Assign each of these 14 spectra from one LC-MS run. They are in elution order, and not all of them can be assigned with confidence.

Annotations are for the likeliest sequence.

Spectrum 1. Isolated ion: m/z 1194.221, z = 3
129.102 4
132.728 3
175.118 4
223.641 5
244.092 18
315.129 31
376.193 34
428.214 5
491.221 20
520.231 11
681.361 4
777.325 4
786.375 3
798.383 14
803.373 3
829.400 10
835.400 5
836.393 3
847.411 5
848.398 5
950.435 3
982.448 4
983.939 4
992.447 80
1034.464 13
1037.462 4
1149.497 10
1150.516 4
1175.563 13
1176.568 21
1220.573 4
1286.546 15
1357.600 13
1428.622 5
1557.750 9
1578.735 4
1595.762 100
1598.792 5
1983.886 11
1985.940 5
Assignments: none made
Interpretation: unknown

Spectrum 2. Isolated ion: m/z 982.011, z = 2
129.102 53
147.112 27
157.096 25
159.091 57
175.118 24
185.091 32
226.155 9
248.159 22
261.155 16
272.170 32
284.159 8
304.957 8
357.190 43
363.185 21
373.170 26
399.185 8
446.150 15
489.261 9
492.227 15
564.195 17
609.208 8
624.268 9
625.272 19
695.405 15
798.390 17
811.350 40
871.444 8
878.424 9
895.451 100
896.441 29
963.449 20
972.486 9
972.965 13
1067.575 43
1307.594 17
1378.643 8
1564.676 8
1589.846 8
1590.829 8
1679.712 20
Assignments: 147.112 -> y1, 261.155 -> y2, 489.261 -> y4, 798.390 -> y7, 895.451 -> y8, 1589.846 -> y14, 373.170 -> b3, 1067.575 -> b9, 129.102 -> y1-H2O, 878.424 -> y8-NH3, 695.405 -> PKVELQ internal
Interpretation: KEDPKVELQPPPDVENK at M+1 (high)

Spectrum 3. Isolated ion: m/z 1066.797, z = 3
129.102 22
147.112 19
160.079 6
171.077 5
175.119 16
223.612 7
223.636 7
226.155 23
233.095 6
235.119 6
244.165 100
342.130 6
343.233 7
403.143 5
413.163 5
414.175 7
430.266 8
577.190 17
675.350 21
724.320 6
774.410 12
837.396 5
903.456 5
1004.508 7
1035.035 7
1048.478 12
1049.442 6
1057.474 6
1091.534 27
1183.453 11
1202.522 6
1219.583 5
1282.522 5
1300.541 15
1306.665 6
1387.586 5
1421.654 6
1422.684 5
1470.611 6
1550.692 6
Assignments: 147.112 -> y1, 244.165 -> y2, 343.233 -> y3, 430.266 -> y4, 675.350 -> y6, 774.410 -> y7, 903.456 -> y8, 1004.508 -> y9, 1091.534 -> y10, 1219.583 -> y11, 1421.654 -> y13, 1550.692 -> y14, 233.095 -> b2, 577.190 -> b5, 1300.541 -> b12, 1387.586 -> b13, 129.102 -> y1-H2O, 226.155 -> y2-H2O, 1183.453 -> b11-H2O, 1282.522 -> b12-H2O, 1470.611 -> b14-H2O, 235.119 -> PH internal, 403.143 -> SAED internal
Interpretation: MTDNDPHTTSTVSTSAEDSQSTEVNMSVPK at M+2 (very high)

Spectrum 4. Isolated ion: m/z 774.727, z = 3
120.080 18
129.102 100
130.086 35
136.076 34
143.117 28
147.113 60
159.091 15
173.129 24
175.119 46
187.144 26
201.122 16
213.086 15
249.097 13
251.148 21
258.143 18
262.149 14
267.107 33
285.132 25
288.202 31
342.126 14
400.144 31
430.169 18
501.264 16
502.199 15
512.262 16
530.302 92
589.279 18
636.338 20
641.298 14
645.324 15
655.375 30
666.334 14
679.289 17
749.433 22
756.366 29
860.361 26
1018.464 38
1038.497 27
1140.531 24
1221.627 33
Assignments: 147.113 -> y1, 1140.531 -> y9, 655.375 -> b6, 129.102 -> y1-H2O, 130.086 -> y1-NH3
Interpretation: KNALLDPNTTLDQEEVQQHK at M+1 (low)

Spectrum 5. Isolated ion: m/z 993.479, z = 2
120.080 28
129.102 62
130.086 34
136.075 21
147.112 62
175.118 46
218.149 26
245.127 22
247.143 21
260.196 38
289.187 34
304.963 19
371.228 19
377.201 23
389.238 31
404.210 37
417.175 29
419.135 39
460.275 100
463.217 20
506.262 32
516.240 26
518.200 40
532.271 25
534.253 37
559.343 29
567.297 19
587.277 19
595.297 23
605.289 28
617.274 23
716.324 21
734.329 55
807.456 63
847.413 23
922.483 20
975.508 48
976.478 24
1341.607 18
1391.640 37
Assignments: 147.112 -> y1, 218.149 -> y2, 289.187 -> y3, 404.210 -> y4, 532.271 -> y5, 1391.640 -> y14, 245.127 -> b2, 595.297 -> b5, 1341.607 -> b13, 129.102 -> y1-H2O, 130.086 -> y1-NH3, 120.080 -> imm. F
Interpretation: FPVNHGASSEDSLLQDAAK (high)

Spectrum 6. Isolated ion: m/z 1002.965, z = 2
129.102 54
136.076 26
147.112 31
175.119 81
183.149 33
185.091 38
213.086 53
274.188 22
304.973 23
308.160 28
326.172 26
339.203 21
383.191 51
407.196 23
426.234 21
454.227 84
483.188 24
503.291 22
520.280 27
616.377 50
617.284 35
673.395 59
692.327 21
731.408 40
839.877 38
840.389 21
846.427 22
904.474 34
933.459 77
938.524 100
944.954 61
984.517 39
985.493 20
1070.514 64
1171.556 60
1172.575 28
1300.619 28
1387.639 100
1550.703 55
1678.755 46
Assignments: 175.119 -> y1, 274.188 -> y2, 503.291 -> y4, 616.377 -> y5, 731.408 -> y6, 846.427 -> y7, 933.459 -> y8, 1070.514 -> y9, 1171.556 -> y10, 1300.619 -> y11, 1387.639 -> y12, 1550.703 -> y13, 1678.755 -> y15, 839.877 -> y15(2+), 944.954 -> y17(2+), 213.086 -> b2, 326.172 -> b3, 383.191 -> b4, 454.227 -> b5, 617.284 -> b6, 308.160 -> b3-H2O, 185.091 -> a2, 426.234 -> a5, 339.203 -> PLGA internal, 136.076 -> imm. Y
Interpretation: DPLGAYSETHSDDITQVR at M+1 (very high)

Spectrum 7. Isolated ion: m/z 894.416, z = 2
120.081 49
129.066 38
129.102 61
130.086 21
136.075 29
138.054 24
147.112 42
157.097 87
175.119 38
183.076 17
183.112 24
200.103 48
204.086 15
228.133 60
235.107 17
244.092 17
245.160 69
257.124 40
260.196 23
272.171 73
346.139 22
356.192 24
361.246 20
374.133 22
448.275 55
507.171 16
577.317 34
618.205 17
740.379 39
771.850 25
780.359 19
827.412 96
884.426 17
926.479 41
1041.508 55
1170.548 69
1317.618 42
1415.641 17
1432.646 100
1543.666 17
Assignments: 147.112 -> y1, 260.196 -> y2, 361.246 -> y3, 448.275 -> y4, 577.317 -> y5, 740.379 -> y6, 827.412 -> y7, 926.479 -> y8, 1041.508 -> y9, 1170.548 -> y10, 1317.618 -> y11, 1432.646 -> y12, 157.097 -> b2, 228.133 -> b3, 356.192 -> b4, 130.086 -> y1-NH3, 1543.666 -> y13-NH3, 771.850 -> y13-H2O(2+), 129.102 -> a2, 129.066 -> GA internal, 200.103 -> AQ internal, 244.092 -> QN(+0.98) internal, 257.124 -> GAQ internal, 507.171 -> N(+0.98)FED internal, 120.081 -> imm. F, 136.075 -> imm. Y
Interpretation: VGAQN(+0.98)FEDVSYESTLK (very high)

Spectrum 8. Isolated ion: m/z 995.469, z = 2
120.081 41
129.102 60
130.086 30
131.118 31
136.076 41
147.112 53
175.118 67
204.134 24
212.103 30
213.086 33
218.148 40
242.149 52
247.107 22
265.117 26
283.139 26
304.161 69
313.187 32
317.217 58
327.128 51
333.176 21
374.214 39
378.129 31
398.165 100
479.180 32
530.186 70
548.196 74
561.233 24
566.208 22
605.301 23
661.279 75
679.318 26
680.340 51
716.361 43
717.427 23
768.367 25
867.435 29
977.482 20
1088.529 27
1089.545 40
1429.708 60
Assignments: 147.112 -> y1, 218.148 -> y2, 333.176 -> y3, 1429.708 -> y12, 213.086 -> b2, 327.128 -> b3, 398.165 -> b4, 561.233 -> b5, 129.102 -> y1-H2O, 130.086 -> y1-NH3, 283.139 -> PNA internal, 605.301 -> PQEHL internal, 768.367 -> PQEHLY internal, 136.076 -> imm. Y
Interpretation: DPNAYPQEHLYVMVN(+0.98)AK (high)

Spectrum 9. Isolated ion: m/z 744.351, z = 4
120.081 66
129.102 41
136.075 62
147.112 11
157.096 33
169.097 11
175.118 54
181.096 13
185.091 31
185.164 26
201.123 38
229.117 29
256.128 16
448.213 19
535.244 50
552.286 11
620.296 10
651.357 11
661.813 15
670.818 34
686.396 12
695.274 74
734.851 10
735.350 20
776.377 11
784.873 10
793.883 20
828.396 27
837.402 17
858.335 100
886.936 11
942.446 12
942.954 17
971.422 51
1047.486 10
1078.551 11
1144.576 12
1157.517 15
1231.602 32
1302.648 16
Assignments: 175.118 -> y1, 448.213 -> y4, 535.244 -> y5, 695.274 -> y6, 858.335 -> y7, 971.422 -> y8, 1157.517 -> y10, 229.117 -> b2, 784.873 -> b14(2+), 942.446 -> b17-H2O(2+), 201.123 -> a2, 120.081 -> imm. F, 136.075 -> imm. Y, 942.954 -> b17-H2O(2+) 13C
Interpretation: VEPPKKEGTEEQDTFVSVIYC(+57.02)SGTDR at M+3 (high) / VEPPKKEGTEEQ(+0.98)DTFVSVIYC(+57.02)SGTDR at M+2 (very low)
A deamidated peptide is hard to tell from a heavier isotope of the unmodified one.

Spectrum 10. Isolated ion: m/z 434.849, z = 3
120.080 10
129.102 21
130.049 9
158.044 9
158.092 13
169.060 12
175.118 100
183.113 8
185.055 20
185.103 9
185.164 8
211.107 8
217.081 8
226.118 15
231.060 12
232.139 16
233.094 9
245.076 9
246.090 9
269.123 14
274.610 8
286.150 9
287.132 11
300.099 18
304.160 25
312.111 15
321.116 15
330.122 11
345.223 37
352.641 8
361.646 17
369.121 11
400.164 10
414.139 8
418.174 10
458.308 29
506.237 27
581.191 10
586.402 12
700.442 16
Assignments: none made
Interpretation: unidentified

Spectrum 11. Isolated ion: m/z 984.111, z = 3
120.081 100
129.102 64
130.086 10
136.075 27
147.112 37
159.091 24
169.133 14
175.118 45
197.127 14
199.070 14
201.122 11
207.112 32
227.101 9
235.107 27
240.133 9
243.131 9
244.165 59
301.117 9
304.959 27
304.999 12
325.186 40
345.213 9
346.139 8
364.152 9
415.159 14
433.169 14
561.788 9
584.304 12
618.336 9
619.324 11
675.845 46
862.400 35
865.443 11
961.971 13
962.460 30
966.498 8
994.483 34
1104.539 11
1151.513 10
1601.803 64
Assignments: 147.112 -> y1, 244.165 -> y2, 345.213 -> y3, 619.324 -> y5, 966.498 -> y8, 961.971 -> y17(2+), 364.152 -> b3, 129.102 -> y1-H2O, 130.086 -> y1-NH3, 199.070 -> b2-H2O, 346.139 -> b3-H2O, 433.169 -> b4-H2O, 325.186 -> QPV internal, 120.081 -> imm. F, 136.075 -> imm. Y
Interpretation: ESFSFEDGQPVQLEDGSMAYIHHTPK at M+1 (high)

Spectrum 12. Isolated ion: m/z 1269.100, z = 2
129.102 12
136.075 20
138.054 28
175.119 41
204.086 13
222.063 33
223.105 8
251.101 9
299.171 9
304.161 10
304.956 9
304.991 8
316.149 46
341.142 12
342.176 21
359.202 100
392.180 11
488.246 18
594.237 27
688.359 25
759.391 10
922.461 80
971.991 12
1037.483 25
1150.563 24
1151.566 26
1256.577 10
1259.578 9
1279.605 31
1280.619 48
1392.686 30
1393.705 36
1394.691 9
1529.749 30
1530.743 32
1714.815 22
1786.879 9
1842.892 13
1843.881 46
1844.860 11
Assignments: 175.119 -> y1, 359.202 -> y3, 488.246 -> y4, 688.359 -> y6, 759.391 -> y7, 922.461 -> y8, 1037.483 -> y9, 1150.563 -> y10, 1279.605 -> y11, 1392.686 -> y12, 1529.749 -> y13, 1714.815 -> y15, 1842.892 -> y17, 316.149 -> b3, 594.237 -> b5, 1256.577 -> b12, 342.176 -> y3-NH3, 1259.578 -> p-NH3(2+), 392.180 -> DIY internal, 136.075 -> imm. Y, 1151.566 -> y10 13C, 1280.619 -> y11 13C, 1530.743 -> y13 13C, 1843.881 -> y17 13C
Interpretation: SDIYDVGAGQHLELDYASLEPSR at M+2 (very high)

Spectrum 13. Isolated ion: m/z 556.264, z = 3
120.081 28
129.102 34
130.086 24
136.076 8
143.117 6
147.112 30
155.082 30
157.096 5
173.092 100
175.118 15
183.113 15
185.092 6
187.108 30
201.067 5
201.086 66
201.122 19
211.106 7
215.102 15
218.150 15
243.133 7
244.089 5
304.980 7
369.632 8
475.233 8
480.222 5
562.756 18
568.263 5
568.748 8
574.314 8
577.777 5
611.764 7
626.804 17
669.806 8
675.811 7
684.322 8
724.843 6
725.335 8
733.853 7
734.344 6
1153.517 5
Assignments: 147.112 -> y1, 218.150 -> y2, 574.314 -> y5, 626.804 -> y11(2+), 684.322 -> y12(2+), 733.853 -> y13(2+), 201.086 -> b2, 129.102 -> y1-H2O, 130.086 -> y1-NH3, 201.122 -> y2-NH3, 568.263 -> y10-H2O(2+), 675.811 -> y12-NH3(2+), 724.843 -> y13-H2O(2+), 725.335 -> y13-NH3(2+), 173.092 -> a2, 187.108 -> VD-CO internal, 215.102 -> VD internal, 243.133 -> EL internal, 244.089 -> EN internal
Interpretation: AEVDVADELLENLAK plus a calcium ion in place of two protons (+37.947 Da), site not determined (low)

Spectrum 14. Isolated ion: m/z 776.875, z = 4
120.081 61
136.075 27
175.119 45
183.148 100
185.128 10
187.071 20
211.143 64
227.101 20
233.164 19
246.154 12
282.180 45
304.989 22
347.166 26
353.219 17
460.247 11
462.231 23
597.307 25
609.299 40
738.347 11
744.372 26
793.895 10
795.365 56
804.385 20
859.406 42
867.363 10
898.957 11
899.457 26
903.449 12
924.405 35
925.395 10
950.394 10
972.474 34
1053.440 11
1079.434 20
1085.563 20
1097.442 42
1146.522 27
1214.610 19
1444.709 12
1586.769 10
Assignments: 175.119 -> y1, 347.166 -> y3, 460.247 -> y4, 597.307 -> y5, 744.372 -> y6, 859.406 -> y7, 972.474 -> y8, 1085.563 -> y9, 1214.610 -> y10, 1444.709 -> y12, 1586.769 -> y14, 793.895 -> y14(2+), 898.957 -> y16(2+), 867.363 -> b9, 1097.442 -> b11, 950.394 -> b10-H2O, 1079.434 -> b11-H2O, 183.148 -> PL-CO internal, 185.128 -> LA internal, 211.143 -> PL internal, 227.101 -> EP internal, 282.180 -> PLA internal, 353.219 -> PLAA internal, 120.081 -> imm. F, 899.457 -> y16(2+) 13C
Interpretation: SDVGHEQGGTEPLPLAATEELLDFHIGDR at M+1 (very high)

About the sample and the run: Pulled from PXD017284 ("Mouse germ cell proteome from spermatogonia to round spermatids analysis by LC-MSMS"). This one is from Mus musculus. The proteins underwent trypsin digestion. The spectra come from Q Exactive HF, and fragmentation was by HCD.